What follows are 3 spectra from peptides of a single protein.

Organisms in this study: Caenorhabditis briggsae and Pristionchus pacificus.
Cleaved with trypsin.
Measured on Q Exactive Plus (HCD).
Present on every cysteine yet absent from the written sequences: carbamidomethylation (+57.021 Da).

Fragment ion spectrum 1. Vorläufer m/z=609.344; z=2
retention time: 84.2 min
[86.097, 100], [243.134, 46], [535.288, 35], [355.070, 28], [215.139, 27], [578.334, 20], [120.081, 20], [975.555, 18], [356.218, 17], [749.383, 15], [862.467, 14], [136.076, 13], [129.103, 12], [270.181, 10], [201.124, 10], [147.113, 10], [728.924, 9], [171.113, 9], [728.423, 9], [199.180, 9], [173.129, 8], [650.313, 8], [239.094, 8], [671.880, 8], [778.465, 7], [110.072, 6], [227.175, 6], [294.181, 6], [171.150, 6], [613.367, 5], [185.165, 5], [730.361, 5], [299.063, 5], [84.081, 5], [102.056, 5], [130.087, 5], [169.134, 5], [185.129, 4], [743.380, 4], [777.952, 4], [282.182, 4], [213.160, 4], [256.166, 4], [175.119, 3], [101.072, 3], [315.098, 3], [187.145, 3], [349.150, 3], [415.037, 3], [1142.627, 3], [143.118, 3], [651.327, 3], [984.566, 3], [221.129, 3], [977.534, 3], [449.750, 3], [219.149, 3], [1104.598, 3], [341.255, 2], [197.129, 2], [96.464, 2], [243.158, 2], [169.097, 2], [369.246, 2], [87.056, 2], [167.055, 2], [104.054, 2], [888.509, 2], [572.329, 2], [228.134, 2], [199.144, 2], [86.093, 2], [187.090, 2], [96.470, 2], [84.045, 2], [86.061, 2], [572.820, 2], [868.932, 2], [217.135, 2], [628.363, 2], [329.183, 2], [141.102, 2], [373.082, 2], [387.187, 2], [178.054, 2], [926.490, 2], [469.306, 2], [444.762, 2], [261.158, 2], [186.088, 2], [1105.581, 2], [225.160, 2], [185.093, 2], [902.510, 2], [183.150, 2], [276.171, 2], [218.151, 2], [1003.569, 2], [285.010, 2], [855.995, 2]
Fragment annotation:
| m/z | ion |
|---|---|
| 147.113 | y1 +K |
| 294.181 | y2 +F |
| 535.288 | y5 +PGS |
| 650.313 | y6 +D |
| 749.383 | y7 +V |
| 862.467 | y8 +L |
| 975.555 | y9 +L |
| 1104.598 | y10 +E |
| 243.134 | b2 +IE |
| 356.218 | b3 +L |
| 469.306 | b4 +L |
| 129.103 | y1-H2O |
| 130.087 | y1-NH3 |
| 276.171 | y2-H2O |
| 215.139 | a2 |
| 185.165 | int LV-CO |
| 199.180 | int LL-CO |
| 213.160 | int LV |
| 227.175 | int LL |
| 84.045 | Imm-E-H2O |
| 84.081 | Imm-K-NH3 |
| 86.097 | Imm-L/I |
| 102.056 | Imm-E |
| 120.081 | Imm-F |
Best hit: IELLVDPGSFK (confident)

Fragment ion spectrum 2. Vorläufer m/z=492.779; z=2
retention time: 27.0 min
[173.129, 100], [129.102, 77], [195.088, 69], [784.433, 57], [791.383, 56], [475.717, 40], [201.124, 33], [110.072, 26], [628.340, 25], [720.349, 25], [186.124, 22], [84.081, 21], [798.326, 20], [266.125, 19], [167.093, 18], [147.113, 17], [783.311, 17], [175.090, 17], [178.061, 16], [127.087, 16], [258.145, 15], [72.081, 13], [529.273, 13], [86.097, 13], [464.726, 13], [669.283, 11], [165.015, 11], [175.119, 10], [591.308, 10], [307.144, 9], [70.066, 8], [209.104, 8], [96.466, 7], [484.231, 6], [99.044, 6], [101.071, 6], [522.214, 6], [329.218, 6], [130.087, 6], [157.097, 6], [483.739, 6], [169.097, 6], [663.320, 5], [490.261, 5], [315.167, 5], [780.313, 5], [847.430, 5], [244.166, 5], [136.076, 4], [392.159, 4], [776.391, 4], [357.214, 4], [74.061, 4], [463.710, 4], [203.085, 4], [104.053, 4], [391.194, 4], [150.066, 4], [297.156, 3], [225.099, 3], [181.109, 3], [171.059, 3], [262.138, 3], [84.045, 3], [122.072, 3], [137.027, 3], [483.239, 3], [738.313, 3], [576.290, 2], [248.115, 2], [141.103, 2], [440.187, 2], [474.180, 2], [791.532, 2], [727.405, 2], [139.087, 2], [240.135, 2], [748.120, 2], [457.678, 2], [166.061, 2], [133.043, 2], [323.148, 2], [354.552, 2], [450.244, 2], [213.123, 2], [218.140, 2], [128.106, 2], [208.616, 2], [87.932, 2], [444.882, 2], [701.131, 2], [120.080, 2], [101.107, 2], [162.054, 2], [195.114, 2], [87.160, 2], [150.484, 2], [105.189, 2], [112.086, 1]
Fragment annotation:
| m/z | ion |
|---|---|
| 147.113 | y1 +K |
| 244.166 | y2 +P |
| 529.273 | y5 +GNN |
| 628.340 | y6 +V |
| 727.405 | y7 +V |
| 784.433 | y8 +G |
| 201.124 | b2 +TV |
| 258.145 | b3 +G |
| 357.214 | b4 +V |
| 129.102 | y1-H2O |
| 130.087 | y1-NH3 |
| 240.135 | b3-H2O |
| 74.061 | a1 |
| 173.129 | a2 |
| 329.218 | a4 |
| 70.066 | Imm-P |
| 72.081 | Imm-V |
| 84.081 | Imm-K-NH3 |
| 101.107 | Imm-K |
Best hit: TVGVVGNNPK (confident)

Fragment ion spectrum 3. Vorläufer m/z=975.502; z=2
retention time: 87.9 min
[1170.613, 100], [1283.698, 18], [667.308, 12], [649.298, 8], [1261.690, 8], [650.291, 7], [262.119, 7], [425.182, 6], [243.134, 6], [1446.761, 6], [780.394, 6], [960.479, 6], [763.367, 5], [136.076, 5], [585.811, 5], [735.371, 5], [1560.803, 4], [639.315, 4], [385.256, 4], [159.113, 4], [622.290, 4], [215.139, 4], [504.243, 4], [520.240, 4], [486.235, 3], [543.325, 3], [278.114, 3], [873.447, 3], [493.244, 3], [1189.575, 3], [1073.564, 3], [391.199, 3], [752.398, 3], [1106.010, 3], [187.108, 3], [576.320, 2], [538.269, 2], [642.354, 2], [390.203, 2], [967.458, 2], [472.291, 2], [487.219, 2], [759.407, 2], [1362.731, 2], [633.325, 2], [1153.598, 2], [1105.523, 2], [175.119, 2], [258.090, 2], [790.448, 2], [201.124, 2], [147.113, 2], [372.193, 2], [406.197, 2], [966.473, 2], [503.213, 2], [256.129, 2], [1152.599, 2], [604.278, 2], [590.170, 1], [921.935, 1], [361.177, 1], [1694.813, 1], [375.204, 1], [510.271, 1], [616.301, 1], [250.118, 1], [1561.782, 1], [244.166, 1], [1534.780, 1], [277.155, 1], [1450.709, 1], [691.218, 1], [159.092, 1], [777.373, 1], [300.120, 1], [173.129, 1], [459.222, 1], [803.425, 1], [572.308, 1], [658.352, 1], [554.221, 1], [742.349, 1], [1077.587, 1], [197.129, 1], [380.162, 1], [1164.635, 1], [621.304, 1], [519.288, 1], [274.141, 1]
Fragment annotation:
| m/z | ion |
|---|---|
| 175.119 | y1 +R |
| 385.256 | y3 +PI |
| 472.291 | y4 +S |
| 543.325 | y5 +A |
| 658.352 | y6 +D |
| 759.407 | y7 +T |
| 873.447 | y8 +N |
| 960.479 | y9 +S |
| 1073.564 | y10 +L |
| 1170.613 | y11 +P |
| 585.811 | y11²⁺ |
| 1283.698 | y12 +L |
| 642.354 | y12²⁺ |
| 1446.761 | y13 +Y |
| 1560.803 | y14 +N |
| 243.134 | b2 +EL |
| 390.203 | b3 +F |
| 504.243 | b4 +N |
| 667.308 | b5 +Y |
| 780.394 | b6 +L |
| 1152.599 | y11-H2O |
| 372.193 | b3-H2O |
| 486.235 | b4-H2O |
| 487.219 | b4-NH3 |
| 649.298 | b5-H2O |
| 763.367 | b6-NH3 |
| 215.139 | a2 |
| 639.315 | a5 |
| 752.398 | a6 |
| 173.129 | int LS-CO |
| 201.124 | int LS |
| 250.118 | int NY-CO |
| 256.129 | int ASP |
| 262.119 | int FN |
| 277.155 | int YL |
| 278.114 | int NY |
| 375.204 | int LFN |
| 391.199 | int NYL |
| 425.182 | int FNY |
| 538.269 | int LFNY |
| 136.076 | Imm-Y |
| 1153.598 | y11-H2O isotope |
Best hit: ELFNYLPLSNTDASPIR (confident)

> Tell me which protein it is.
Propionyl-CoA carboxylase beta chain, mitochondrial (WBGene00113315, A0A2A6BFY4, Pristionchus pacificus).

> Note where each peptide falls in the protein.
IELLVDPGSFK (70-80), ELFNYLPLSNTDASPIR (271-287), TVGVVGNNPK (349-358).

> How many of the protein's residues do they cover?
That is 38 of 538 residues, so 7%.